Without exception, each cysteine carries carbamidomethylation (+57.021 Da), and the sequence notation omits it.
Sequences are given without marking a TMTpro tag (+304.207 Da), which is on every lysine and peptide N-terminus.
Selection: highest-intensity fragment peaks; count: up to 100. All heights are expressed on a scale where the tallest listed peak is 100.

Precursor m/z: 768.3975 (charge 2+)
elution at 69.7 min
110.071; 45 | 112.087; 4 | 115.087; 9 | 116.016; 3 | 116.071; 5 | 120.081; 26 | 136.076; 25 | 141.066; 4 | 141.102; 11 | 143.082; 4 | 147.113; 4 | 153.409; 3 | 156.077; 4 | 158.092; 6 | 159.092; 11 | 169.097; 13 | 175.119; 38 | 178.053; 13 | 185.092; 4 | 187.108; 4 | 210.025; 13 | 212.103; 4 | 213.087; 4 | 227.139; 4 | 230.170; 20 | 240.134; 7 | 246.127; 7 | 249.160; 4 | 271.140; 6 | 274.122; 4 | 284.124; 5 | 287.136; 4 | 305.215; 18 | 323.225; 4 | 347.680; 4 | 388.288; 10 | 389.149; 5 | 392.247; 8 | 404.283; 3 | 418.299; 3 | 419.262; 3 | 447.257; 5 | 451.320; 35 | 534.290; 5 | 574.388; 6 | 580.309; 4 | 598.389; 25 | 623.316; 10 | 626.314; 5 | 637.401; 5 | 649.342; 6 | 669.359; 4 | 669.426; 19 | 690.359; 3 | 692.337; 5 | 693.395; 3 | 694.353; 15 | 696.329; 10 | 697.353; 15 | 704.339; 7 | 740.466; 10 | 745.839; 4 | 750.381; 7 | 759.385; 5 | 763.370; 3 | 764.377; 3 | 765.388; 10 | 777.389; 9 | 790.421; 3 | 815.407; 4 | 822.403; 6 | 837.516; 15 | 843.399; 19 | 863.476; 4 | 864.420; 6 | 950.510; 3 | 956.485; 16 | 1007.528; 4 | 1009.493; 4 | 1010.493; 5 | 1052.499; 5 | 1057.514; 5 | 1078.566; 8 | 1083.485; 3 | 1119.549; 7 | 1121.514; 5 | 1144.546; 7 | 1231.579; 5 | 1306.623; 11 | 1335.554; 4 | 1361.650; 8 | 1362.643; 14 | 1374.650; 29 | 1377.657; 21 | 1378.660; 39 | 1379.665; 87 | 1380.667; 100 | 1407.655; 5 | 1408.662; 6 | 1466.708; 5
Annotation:
| m/z | ion |
|---|---|
| 175.119 | y1 |
| 580.309 | y4 |
| 693.395 | y5 |
| 1057.514 | y8 |
| 1144.546 | y9 |
| 392.247 | b1 |
| 696.329 | b4 |
| 843.399 | b5 |
| 956.485 | b6 |
| 1119.549 | b7 |
| 158.092 | y1-NH3 |
| 287.136 | y2-NH3 |
| 815.407 | a5 |
| 759.385 | precursor-H2O(2+) |
| 112.087 | R-NH3 immonium |
| 120.081 | F immonium |
| 136.076 | Y immonium |
| 305.215 | tag ion |
Possible identities:
- SSGCFLYLER, almost certain
PTMs: only the fixed ones; Formula: C62[13C]7H107N15[15N]2O20S; Share of listed intensity explained: 19%; Backbone bonds with an ion: 7 of 9; Residues the ladder does not order: G3-C4, L8-E9

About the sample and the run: Organisms in this study: Acyrthosiphon pisum and Mus musculus. Carbonate membrane enrichment, NEM blocking of free cysteines, Lys-C/trypsin digestion, TMTpro labelling, SDC acid precipitation, DTT de-palmitoylation and iodoacetamide alkylation, high-pH RP fractionation into 20 fractions; nanoLC C18, Orbitrap Exploris 480, HCD. Sample details: material: tissue membrane protein fraction (pooled TMT mix of six tissues); tmt channels: kidney, heart, brain, liver, brown adipose tissue, white adipose tissue (2 replicates each), tissue mixture; extract: SDC-ACE enriched de-palmitoylated peptides; method: TMTpro labelling, high pH RP fractionation, Orbitrap Exploris 480, HCD; fraction: high pH fraction 05. Enzymatic digestion was performed using trypsin. The peptide ions were fragmented by HCD.